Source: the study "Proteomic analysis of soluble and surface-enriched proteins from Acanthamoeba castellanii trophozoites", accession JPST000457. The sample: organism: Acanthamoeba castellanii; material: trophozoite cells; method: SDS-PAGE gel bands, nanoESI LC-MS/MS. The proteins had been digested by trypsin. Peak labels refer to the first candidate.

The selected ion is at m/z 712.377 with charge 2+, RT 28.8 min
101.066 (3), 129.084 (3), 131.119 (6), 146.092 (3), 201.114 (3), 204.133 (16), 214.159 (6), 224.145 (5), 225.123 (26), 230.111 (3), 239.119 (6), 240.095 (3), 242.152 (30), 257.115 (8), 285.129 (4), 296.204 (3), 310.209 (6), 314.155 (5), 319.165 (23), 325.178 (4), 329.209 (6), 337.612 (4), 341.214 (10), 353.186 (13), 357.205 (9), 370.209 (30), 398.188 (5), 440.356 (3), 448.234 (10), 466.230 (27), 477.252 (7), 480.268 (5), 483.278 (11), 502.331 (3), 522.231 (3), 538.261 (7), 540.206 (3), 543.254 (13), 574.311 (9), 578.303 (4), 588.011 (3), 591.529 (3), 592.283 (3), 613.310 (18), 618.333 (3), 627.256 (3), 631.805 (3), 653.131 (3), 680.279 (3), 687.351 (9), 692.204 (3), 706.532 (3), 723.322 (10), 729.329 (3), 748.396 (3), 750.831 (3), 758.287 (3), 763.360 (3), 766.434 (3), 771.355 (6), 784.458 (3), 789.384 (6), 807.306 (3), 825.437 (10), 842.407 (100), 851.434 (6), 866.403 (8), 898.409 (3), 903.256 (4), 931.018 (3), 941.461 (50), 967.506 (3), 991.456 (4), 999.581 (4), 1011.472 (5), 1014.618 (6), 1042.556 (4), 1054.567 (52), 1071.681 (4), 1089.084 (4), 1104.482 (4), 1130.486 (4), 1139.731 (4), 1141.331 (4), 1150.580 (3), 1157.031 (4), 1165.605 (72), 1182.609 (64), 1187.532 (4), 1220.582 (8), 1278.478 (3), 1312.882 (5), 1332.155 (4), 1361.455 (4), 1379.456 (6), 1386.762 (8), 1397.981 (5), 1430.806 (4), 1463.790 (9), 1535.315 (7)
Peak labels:
204.133: y2
214.159: a2
224.145: b2-18
225.123: b2-17
230.111: int(TQ)
242.152: b2
319.165: y3
341.214: int(QLV)
353.186: b3-17
370.209: b3
466.230: y4
483.278: b4
613.310: y5
842.407: y7
941.461: y8
1054.567: y9
1165.605: y10-17
1182.609: y10
Best candidate: IQQLVTQFFN(+0.98)GK
Estimated probability: 0.99
Modifications: deamidation on N10; Molecular formula: C66H102N16O19; Explained intensity: 59%; Bond coverage: 8 of 11; Measured neutral mass: 1422.739 Da; Stretches of unproven order: I1-Q2, T6-Q7, G11-K12